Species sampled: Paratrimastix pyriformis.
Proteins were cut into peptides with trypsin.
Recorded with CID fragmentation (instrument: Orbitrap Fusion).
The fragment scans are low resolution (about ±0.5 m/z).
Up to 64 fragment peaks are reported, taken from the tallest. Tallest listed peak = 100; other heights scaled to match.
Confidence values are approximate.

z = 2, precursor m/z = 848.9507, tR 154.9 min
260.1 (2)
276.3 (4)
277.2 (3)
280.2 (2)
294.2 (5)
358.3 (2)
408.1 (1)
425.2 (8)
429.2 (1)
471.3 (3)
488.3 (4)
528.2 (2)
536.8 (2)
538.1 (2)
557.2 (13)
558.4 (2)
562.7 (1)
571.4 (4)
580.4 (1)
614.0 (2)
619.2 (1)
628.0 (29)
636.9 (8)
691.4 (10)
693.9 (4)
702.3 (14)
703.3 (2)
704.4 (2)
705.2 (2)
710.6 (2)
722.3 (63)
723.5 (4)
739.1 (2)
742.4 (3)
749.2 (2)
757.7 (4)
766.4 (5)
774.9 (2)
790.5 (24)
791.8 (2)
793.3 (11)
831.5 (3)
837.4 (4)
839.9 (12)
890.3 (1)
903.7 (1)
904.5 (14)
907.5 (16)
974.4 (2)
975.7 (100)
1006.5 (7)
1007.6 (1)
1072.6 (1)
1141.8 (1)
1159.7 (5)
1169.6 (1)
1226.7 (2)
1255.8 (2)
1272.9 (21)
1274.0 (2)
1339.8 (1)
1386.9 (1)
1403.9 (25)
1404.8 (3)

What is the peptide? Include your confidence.
(+229.16)-QLGYVNAPSLMQF
Reliability: confident

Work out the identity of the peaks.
{"y2-H2O": 276.3, "y2": 294.2, "y3": 425.2, "b2": 471.3, "b4": 691.4, "y6-NH3": 705.2, "y6": 722.3, "y6 13C": 723.5, "b5": 790.5, "y7": 793.3, "precursor-H2O^2": 839.9, "b6": 904.5, "y8": 907.5, "b7": 975.7, "y9": 1006.5, "y9 13C": 1007.6, "b9": 1159.7, "y11": 1226.7, "b10-NH3": 1255.8, "b10": 1272.9, "b10 13C": 1274.0, "b11": 1403.9, "b11 13C": 1404.8}

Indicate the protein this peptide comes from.
Aspartate aminotransferase (PAPYR_10342, A0ABQ8U9X9), residues 280 to 292.

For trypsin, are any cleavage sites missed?
The peptide contains none.

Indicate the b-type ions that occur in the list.
b2, b4, b5, b6, b7, b9, b10 and b11.

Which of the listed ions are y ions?
y2, y3, y6, y7, y8, y9 and y11.